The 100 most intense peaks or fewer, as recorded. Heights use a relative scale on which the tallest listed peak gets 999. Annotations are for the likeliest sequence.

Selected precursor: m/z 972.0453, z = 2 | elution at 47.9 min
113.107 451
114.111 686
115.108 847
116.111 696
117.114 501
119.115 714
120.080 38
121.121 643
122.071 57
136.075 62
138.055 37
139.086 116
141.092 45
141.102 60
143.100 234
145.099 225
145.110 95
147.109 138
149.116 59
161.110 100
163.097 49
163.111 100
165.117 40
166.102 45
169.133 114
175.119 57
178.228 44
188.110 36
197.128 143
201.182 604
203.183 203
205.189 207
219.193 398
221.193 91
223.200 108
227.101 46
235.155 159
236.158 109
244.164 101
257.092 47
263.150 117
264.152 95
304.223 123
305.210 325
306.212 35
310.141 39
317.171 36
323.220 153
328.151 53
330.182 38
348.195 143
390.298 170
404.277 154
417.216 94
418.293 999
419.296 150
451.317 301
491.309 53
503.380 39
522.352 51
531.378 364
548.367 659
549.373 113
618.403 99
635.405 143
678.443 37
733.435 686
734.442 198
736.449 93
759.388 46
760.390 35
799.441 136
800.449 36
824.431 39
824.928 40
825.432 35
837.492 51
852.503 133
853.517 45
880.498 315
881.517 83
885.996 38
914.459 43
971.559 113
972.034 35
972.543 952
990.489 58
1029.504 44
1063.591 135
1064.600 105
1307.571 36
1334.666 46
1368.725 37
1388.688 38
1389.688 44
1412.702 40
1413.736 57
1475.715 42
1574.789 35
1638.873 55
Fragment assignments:
| m/z | ion |
|---|---|
| 451.317 | y1 +K[+304.2054] |
| 548.367 | y2 +P |
| 635.405 | y3 +S |
| 736.449 | y4 +T |
| 837.492 | y5 +T |
| 1063.591 | y7 +PE |
| 1412.702 | y10 +SDF |
| 418.293 | b1 +[+304.2054]-L |
| 531.378 | b2 +I |
| 618.403 | b3 +S |
| 733.435 | b4 +D |
| 880.498 | b5 +F |
| 390.298 | a1 |
| 503.380 | a2 |
| 852.503 | a5 |
| 328.151 | int. PET |
| 305.210 | whole tag |
| 113.107 | reporter |
| 114.111 | reporter |
| 115.108 | reporter |
| 116.111 | reporter |
| 117.114 | reporter |
| 119.115 | reporter |
| 121.121 | reporter |
| 306.212 | whole tag 13C |
| 419.296 | b1 13C |
| 549.373 | y2 13C |
| 734.442 | b4 13C |
| 1064.600 | y7 13C |
Putative peptide: [+304.2054]-LISDFPETTSPK[+304.2054]
Conf.: 99%
Runners-up: n/a
Monoisotopic mass: 1942.0873 Da | Intensity explained: 57% | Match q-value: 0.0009 | Residues the ladder does not order: P6-E7

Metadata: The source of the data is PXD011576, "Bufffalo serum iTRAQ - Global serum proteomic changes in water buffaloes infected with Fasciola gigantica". The sample comes from Bos taurus. Recorded for this sample: material: serum; extract: abundant protein depletion (ProteoMiner), tryptic peptides. Protease for the digest: trypsin. Instrument: LTQ Orbitrap (fragmentation by HCD).